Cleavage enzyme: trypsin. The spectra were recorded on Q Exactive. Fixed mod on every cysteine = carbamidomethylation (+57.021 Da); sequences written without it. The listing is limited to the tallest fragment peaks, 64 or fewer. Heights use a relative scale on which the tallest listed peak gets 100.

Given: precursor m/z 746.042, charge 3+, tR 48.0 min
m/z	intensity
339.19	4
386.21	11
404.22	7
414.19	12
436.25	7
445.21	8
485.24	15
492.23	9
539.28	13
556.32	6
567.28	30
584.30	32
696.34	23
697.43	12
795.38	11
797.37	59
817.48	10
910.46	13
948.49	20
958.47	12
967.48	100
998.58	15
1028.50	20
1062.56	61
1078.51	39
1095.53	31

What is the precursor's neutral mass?
The calculation (m/z − 1.00728) × 3 returns 2235.104 Da.

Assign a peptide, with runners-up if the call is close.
{"NGLEAVIESDLQGLTEYEQK": 0.99}

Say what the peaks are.
386.21 is y3-H2O, 404.22 is y3, 414.19 is b4, 485.24 is b5, 567.28 is y4, 584.30 is b6, 797.37 is y6, 910.46 is y7, 967.48 is y8, 1028.50 is b10, 1078.51 is y9-NH3, 1095.53 is y9

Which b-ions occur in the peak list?
b4, b5, b6 and b10.

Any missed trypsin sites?
There are none.

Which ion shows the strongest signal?
For m/z 967.48, the assignment is y8: the last 8 residues (GLTEYEQK), charge 1+.

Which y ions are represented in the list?
y3, y4, y6, y7, y8 and y9.